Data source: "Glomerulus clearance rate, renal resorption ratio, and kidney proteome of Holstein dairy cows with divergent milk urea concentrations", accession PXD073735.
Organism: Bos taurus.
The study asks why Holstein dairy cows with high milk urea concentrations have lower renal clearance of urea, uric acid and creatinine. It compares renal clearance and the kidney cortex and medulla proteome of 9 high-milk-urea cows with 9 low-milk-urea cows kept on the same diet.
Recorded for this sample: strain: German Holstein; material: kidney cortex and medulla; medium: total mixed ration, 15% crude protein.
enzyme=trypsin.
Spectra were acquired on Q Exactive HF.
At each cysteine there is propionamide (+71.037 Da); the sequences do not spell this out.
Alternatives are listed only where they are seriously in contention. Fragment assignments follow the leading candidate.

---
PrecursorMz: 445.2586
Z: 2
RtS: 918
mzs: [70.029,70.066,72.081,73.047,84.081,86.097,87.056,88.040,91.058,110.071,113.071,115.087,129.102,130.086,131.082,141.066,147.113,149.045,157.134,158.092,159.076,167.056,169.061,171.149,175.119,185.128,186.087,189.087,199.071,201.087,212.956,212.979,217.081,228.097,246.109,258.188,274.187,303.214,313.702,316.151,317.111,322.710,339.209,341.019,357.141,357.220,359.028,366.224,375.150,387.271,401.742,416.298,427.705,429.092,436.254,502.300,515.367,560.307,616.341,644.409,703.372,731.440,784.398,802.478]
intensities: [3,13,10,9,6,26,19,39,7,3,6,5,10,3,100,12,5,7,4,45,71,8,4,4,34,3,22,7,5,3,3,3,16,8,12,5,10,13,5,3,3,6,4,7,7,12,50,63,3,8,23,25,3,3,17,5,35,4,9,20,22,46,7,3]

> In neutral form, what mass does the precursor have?
Computed: 888.503 Da. Method: (m/z − 1.00728) × 2.

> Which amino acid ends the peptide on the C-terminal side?
R, arginine.

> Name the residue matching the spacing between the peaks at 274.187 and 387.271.
Observed difference: 113.084. Matching residue: leucine or isoleucine (L/I). Residue mass: 113.084.

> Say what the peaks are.
  175.119 y1
  274.187 y2
  387.271 y3
  644.409 y6
  322.710 y6++
  731.440 y7
  366.224 y7++
  159.076 b2
  246.109 b3
  158.092 y1-NH3
  313.702 y6-H2O++
  357.220 y7-H2O++
  141.066 b2-H2O
  228.097 b3-H2O
  131.082 a2
  436.254 precursor-H2O++
  72.081 immonium V
  86.097 immonium L/I

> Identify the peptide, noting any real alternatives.
TGSSGIIVR
Confidence in the match: 98%

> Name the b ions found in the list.
b2 and b3.

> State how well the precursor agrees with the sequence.
Using the theoretical m/z of 445.2587, one obtains an error of -0.3 ppm.